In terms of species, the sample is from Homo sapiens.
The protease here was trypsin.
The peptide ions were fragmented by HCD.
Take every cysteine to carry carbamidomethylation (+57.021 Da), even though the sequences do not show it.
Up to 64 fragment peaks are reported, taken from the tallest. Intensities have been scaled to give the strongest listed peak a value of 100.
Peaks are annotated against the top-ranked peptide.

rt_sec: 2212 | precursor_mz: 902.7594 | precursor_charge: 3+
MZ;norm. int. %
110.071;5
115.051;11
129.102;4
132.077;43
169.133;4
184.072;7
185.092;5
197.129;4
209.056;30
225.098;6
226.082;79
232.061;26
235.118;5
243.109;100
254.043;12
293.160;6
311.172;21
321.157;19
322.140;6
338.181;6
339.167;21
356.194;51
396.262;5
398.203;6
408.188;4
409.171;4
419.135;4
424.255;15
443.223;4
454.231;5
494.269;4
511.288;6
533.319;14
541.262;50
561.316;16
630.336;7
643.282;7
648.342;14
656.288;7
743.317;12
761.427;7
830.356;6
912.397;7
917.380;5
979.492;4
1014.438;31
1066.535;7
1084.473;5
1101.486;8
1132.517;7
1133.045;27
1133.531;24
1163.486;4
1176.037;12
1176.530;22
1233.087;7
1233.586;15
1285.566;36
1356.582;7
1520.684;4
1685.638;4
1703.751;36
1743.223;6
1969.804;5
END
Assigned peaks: 110.07 H immonium; 129.10 y1-H2O+; 169.13 internal PV-CO; 185.09 internal SP; 197.13 internal PV; 225.10 b2-H2O+; 226.08 b2-NH3+; 235.12 internal HP; 243.11 b2+; 311.17 internal PVN; 322.14 internal SYA; 338.18 b3-H2O+; 339.17 b3-NH3+; 356.19 b3+; 398.20 internal SPVN; 424.26 internal PVNI; 443.22 b4+; 454.23 y4+; 541.26 y5+; 561.32 internal PVNIH; 643.28 y13++; 656.29 y6+; 743.32 y7+; 830.36 y8+; 912.40 y18-NH3++; 917.38 y9+; 1014.44 y10+; 1101.49 y11+; 1132.52 y22++; 1176.04 y23++; 1176.53 y23++ isotope; 1285.57 y13+; 1356.58 y14+; 1703.75 y17+
Call: NQLSPVNIHPSYAPSSPSSSN[Deamidated]SGSYK - 99%
Modified residues: deamidation on N21 | Monoisotopic mass: 2705.2569 Da | Mass error: -0.2 ppm | Matched intensity: 65% | Bonds covered: 14 of 25 | Species: Homo sapiens | Measured neutral mass: 2705.256 Da | Stretches of unproven order: N1-Q2, P5-H9, P10-Y12, P14-S15, G23-K26